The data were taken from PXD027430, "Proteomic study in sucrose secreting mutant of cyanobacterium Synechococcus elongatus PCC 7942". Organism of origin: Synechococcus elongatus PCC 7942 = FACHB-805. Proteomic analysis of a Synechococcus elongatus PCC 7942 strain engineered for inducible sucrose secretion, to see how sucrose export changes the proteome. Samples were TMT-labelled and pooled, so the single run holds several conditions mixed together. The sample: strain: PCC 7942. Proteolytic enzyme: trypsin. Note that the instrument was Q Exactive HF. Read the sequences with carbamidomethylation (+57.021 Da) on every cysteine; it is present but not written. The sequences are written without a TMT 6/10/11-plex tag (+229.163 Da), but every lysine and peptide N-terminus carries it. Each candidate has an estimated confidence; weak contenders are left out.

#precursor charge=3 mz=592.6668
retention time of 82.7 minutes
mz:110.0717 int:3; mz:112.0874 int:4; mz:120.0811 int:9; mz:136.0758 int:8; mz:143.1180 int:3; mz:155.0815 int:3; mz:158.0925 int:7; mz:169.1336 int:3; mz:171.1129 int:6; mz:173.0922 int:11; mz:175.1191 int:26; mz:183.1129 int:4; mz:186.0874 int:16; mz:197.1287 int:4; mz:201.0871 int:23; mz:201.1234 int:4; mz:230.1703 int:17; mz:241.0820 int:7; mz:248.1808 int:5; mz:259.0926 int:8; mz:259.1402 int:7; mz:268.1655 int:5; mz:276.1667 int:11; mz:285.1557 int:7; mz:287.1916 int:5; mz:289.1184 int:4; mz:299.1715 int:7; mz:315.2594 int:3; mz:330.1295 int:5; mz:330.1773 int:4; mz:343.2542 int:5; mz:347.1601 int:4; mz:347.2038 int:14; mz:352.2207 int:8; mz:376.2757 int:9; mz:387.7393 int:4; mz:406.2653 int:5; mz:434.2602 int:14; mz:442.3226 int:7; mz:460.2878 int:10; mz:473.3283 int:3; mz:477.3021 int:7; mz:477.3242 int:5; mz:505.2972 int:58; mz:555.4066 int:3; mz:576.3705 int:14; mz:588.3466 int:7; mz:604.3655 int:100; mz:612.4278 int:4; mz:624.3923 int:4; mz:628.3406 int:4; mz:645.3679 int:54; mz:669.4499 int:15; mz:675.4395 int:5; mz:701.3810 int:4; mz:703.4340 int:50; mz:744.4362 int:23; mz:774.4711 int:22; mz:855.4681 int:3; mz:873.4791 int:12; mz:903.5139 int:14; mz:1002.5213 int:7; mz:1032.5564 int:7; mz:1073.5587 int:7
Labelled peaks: 112.0874: R-NH3 immonium, 120.0811: F immonium, 143.1180: int. AV-CO, 155.0815: int. AT-H2O, 158.0925: y_1-NH3+, 171.1129: int. AV, 173.0922: int. AT, 175.1191: y_1+, 186.0874: int. GQ, 201.0871: int. AE, 230.1703: tag ion, 241.0820: int. EE-H2O, 259.0926: int. EE, 259.1402: y_2-NH3+, 276.1667: y_2+, 285.1557: int. VGQ, 287.1916: b_1+, 299.1715: int. GQL, 330.1295: int. AEE, 330.1773: y_3-NH3+, 347.2038: y_3+, 406.2653: a_2+, 434.2602: b_2+, 460.2878: y_4+, 477.3021: a_3+, 505.2972: b_3+, 576.3705: a_4+, 588.3466: y_5+, 604.3655: b_4+, 628.3406: y_6-NH3+, 645.3679: y_6+, 675.4395: a_5+, 703.4340: b_5+, 744.4362: y_7+, 774.4711: b_6+, 855.4681: y_8-H2O+, 873.4791: y_8+, 903.5139: b_7+, 1002.5213: y_9+, 1032.5564: b_8+, 1073.5587: y_10+
Possible sequences: {"GFAVVAEEVGQLATR": 0.99}
PTMs: only the fixed ones; Chemical formula: C76[13C]4H131N20[15N]O24; Theoretical neutral mass: 1774.9780 Da; Matched intensity: 84%; Bond coverage: 14 of 14; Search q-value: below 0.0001; Observed mass: 1774.979 Da; Order not fixed by the main ion series: none